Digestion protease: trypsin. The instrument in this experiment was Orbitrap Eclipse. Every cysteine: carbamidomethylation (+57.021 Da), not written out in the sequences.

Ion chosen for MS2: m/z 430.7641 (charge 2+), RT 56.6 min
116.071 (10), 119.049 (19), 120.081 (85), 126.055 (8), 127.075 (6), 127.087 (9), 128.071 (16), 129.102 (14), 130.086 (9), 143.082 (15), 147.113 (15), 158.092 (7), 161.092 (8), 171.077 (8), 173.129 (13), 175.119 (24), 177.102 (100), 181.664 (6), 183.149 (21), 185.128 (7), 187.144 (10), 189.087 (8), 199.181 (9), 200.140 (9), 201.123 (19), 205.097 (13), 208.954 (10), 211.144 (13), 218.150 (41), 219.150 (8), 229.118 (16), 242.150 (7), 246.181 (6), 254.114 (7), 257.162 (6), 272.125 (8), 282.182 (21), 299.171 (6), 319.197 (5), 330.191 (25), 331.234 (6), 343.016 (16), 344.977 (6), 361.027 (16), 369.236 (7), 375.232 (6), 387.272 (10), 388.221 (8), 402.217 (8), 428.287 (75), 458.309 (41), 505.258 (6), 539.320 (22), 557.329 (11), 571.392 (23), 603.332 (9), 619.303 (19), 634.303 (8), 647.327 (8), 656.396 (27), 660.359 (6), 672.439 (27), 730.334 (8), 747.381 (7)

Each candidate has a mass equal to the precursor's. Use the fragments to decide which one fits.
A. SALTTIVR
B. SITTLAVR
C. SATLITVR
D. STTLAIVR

Answer: D, STTLAIVR. Matches among the b and y ions: 2 for A, 3 for B, 2 for C and 6 for D.

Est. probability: 0.99
What each peak is: 175.119: y1 | 387.272: y3 | 458.309: y4 | 571.392: y5 | 672.439: y6 | 189.087: b2 | 158.092: y1-NH3 | 257.162: y2-NH3 | 171.077: b2-H2O | 272.125: b3-H2O | 161.092: a2
Further peaks fit a co-eluting peptide: GFVEPIAK, 2+, precursor 430.75. Ions: 147.113: y1 | 205.097: b2 | 218.150: y2 | 331.234: y3 | 428.287: y4 | 557.329: y5 | 656.396: y6